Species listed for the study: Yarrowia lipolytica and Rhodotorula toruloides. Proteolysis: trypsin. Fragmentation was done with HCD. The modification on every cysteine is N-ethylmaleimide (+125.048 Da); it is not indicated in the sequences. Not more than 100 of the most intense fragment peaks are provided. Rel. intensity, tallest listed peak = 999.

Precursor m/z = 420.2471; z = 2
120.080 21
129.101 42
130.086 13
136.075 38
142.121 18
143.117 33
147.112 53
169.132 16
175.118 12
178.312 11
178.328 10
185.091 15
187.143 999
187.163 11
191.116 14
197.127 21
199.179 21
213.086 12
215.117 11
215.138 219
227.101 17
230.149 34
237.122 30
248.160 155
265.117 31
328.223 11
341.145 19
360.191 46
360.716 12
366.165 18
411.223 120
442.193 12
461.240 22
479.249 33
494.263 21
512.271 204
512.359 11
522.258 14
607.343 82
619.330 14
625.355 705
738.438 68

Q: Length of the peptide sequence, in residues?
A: Residue count: 7.

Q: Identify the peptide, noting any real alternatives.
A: {"TLLTYTK": "confident, 99%"}

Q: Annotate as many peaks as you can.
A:
129.10  y1-H2O
130.09  y1-NH3
136.08  imm(Y)
147.11  y1
187.14  a2
197.13  b2-H2O
215.14  b2
230.15  y2-H2O
237.12  int TY-CO
248.16  y2
265.12  int TY
328.22  b3
360.72  y6-H2O++
366.17  int TYT
411.22  y3
479.25  int LTYT
494.26  y4-H2O
512.27  y4
607.34  y5-H2O
625.36  y5
738.44  y6

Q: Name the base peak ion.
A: m/z 187.143 is a2: the first 2 residues (TL), charge 1+, minus CO.

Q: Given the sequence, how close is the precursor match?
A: That is an error of -0.4 ppm, since the calculated m/z is 420.2473.